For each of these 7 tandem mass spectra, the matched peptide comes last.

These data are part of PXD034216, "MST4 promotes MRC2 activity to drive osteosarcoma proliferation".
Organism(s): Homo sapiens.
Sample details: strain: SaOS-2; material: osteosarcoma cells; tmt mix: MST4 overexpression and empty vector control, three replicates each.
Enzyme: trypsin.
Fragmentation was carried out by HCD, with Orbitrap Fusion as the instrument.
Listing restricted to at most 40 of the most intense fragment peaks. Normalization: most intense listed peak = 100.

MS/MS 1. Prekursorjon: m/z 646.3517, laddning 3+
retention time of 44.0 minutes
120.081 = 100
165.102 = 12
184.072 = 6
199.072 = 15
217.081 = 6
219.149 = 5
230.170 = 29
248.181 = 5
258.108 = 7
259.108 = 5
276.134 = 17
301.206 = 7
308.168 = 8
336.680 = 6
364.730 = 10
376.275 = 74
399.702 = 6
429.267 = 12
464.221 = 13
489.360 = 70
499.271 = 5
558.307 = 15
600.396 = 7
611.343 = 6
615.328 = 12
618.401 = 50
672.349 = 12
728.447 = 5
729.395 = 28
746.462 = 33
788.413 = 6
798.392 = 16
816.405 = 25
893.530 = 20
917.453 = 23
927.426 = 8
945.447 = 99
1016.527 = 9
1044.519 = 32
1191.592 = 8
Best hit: (tmt)-AQEGGGSEVFQELK(tmt) [near certain, 99%]
Molecular formula: C79[13C]8H139N19[15N]2O28
Theoretical neutral mass: 1936.0308 Da
Backbone bonds with an ion: 12 of 13
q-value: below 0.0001
Organism: Homo sapiens
Identified fragments: 120.081 is F immonium; 199.072 is internal SE-H2O; 217.081 is internal SE; 230.170 is tag ion; 258.108 is internal QE; 276.134 is internal FQ; 301.206 is b1; 364.730 is y4-H2O^2; 376.275 is y1; 429.267 is b2; 489.360 is y2; 558.307 is b3; 600.396 is y3-H2O; 615.328 is b4; 618.401 is y3; 672.349 is b5; 728.447 is y4-H2O; 746.462 is y4; 788.413 is a7; 798.392 is b7-H2O; 816.405 is b7; 893.530 is y5; 917.453 is a8; 927.426 is b8-H2O; 945.447 is b8; 1016.527 is a9; 1044.519 is b9; 1191.592 is b10

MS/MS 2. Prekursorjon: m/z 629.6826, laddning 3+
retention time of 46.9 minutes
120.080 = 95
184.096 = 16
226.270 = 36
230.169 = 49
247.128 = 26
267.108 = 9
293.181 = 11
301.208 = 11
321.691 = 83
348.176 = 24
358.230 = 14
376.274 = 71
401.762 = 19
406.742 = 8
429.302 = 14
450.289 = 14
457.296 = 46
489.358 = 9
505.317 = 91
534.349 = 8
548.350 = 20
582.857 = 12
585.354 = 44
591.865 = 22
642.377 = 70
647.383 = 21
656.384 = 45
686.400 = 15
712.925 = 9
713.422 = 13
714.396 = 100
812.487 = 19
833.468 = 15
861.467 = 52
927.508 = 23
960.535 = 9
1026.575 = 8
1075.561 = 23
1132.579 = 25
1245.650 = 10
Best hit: (tmt)-AGVQEFVDGLHEK(tmt) [near certain, 99%]
Molecular formula: C79[13C]8H137N19[15N]2O25
Theoretical neutral mass: 1886.0304 Da
Backbone bonds with an ion: 12 of 12
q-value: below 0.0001
Organism: Homo sapiens
Identified fragments: 120.080 is F immonium; 230.169 is tag ion; 267.108 is internal HE; 301.208 is b1; 321.691 is y3^2; 358.230 is b2; 376.274 is y1; 406.742 is y5^2; 429.302 is a3; 457.296 is b3; 505.317 is y2; 585.354 is b4; 642.377 is y3; 686.400 is a5; 714.396 is b5; 812.487 is y5; 833.468 is a6; 861.467 is b6; 927.508 is y6; 960.535 is b7; 1026.575 is y7; 1075.561 is b8; 1132.579 is b9

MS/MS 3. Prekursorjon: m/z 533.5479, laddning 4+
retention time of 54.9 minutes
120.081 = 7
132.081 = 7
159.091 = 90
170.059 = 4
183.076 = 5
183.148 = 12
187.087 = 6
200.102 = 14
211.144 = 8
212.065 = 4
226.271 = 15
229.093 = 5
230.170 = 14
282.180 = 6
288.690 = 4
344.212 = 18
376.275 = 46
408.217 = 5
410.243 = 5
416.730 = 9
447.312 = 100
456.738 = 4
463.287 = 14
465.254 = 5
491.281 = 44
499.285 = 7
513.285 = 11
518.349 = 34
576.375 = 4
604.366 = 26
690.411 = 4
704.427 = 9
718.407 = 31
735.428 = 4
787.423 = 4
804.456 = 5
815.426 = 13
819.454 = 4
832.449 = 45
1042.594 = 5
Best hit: (tmt)-NFINNPLAQADWAAK(tmt) [near certain, 99%]
Molecular formula: C92[13C]8H153N23[15N]2O26
Theoretical neutral mass: 2130.1628 Da
Backbone bonds with an ion: 11 of 14
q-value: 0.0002
Organism: Homo sapiens
Identified fragments: 120.081 is F immonium; 159.091 is W immonium; 183.148 is internal PL-CO; 200.102 is internal AQ; 211.144 is internal PL; 229.093 is internal NN; 230.170 is tag ion; 282.180 is internal PLA; 344.212 is b1; 376.275 is y1; 447.312 is y2; 463.287 is a2; 491.281 is b2; 518.349 is y3; 576.375 is a3; 604.366 is b3; 690.411 is a4; 704.427 is y4; 718.407 is b4; 804.456 is a5; 815.426 is b5-NH3; 819.454 is y5; 832.449 is b5; 1042.594 is b7

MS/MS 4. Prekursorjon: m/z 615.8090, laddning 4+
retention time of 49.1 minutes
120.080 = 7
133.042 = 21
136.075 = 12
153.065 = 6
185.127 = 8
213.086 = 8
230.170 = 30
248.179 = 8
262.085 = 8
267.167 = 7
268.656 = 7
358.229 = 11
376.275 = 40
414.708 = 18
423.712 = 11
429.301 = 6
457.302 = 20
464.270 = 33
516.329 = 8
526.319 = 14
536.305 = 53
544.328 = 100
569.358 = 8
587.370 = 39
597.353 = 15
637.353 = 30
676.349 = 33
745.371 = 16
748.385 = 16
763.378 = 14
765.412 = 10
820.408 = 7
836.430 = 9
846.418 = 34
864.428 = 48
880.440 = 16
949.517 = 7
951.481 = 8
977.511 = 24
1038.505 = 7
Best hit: (tmt)-FSPDSTLLATC(cam)SADQTC(cam)K(tmt) [near certain, 99%]
Molecular formula: C98[13C]8H172N24[15N]2O36S2
Theoretical neutral mass: 2459.2078 Da
Backbone bonds with an ion: 12 of 17
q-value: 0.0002
Organism: Homo sapiens
Identified fragments: 120.080 is F immonium; 133.042 is C(cam) immonium; 185.127 is internal LA; 213.086 is internal PD; 230.170 is tag ion; 262.085 is internal TC(cam); 268.656 is y2^2; 376.275 is y1; 464.270 is b2; 536.305 is y2; 637.353 is y3; 676.349 is b4; 745.371 is b5-H2O; 748.385 is y4-NH3; 763.378 is b5; 765.412 is y4; 836.430 is a6; 846.418 is b6-H2O; 864.428 is b6; 880.440 is y5; 949.517 is a7; 951.481 is y6; 977.511 is b7; 1038.505 is y7

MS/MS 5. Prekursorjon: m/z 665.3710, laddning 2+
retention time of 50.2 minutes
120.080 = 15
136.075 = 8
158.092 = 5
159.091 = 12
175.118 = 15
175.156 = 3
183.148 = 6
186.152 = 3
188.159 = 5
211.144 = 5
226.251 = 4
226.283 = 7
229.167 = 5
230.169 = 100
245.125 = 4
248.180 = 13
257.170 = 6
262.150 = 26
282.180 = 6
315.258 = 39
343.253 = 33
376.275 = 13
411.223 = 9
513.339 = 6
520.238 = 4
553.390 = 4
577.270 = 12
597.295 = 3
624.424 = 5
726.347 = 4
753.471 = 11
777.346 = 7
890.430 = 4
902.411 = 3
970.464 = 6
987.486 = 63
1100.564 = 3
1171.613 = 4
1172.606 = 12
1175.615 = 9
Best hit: (tmt)-IPLAEWESR [near certain, 99%]
Molecular formula: C58[13C]4H97N14[15N]O17
Theoretical neutral mass: 1328.7291 Da
Backbone bonds with an ion: 7 of 8
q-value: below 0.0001
Organism: Homo sapiens
Identified fragments: 158.092 is y1-NH3; 159.091 is W immonium; 175.118 is y1; 183.148 is internal PL-CO; 211.144 is internal PL; 230.169 is tag ion; 245.125 is y2-NH3; 262.150 is y2; 282.180 is internal PLA; 315.258 is a1; 343.253 is b1; 411.223 is internal PLAE; 553.390 is b3; 577.270 is y4; 624.424 is b4; 726.347 is internal PLAEWE; 753.471 is b5; 777.346 is y6; 890.430 is y7; 970.464 is y8-NH3; 987.486 is y8

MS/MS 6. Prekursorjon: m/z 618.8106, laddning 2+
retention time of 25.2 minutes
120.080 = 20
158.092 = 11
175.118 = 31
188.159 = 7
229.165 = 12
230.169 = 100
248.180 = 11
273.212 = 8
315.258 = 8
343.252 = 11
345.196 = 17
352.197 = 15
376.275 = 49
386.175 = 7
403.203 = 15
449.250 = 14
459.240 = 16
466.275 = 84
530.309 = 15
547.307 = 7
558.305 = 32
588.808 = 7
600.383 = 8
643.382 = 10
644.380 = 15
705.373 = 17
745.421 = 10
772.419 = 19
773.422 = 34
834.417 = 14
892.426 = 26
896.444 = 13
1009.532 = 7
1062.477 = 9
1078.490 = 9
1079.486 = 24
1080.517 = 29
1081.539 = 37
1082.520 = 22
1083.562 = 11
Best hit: (tmt)-DNVFENNR [near certain, 99%]
Molecular formula: C49[13C]4H82N15[15N]O18
Theoretical neutral mass: 1235.6098 Da
Backbone bonds with an ion: 6 of 7
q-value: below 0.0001
Organism: Homo sapiens
Identified fragments: 120.080 is F immonium; 158.092 is y1-NH3; 175.118 is y1; 230.169 is tag ion; 345.196 is b1; 386.175 is y3-NH3; 403.203 is y3; 459.240 is b2; 530.309 is a3; 558.305 is b3; 705.373 is b4; 834.417 is b5; 892.426 is y7

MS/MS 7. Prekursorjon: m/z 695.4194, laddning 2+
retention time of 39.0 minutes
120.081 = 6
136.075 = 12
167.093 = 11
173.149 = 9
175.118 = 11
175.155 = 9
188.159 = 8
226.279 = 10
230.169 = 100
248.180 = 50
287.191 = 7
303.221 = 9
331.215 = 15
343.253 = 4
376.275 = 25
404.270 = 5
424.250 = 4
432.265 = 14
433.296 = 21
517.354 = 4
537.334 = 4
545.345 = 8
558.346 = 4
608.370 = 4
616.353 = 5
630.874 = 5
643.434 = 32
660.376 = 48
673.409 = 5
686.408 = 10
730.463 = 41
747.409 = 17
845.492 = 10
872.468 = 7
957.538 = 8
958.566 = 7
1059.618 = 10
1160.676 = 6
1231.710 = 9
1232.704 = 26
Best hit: (tmt)-TTLDSPLGK(tmt) [near certain, 99%]
Molecular formula: C56[13C]8H110N12[15N]2O19
Theoretical neutral mass: 1388.8281 Da
Backbone bonds with an ion: 7 of 8
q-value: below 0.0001
Organism: Homo sapiens
Identified fragments: 230.169 is tag ion; 303.221 is a1; 331.215 is b1; 376.275 is y1; 404.270 is a2; 432.265 is b2; 433.296 is y2; 517.354 is a3; 545.345 is b3; 643.434 is y4; 660.376 is b4; 686.408 is prec-H2O^2; 730.463 is y5; 747.409 is b5; 845.492 is y6; 957.538 is b7; 958.566 is y7; 1059.618 is y8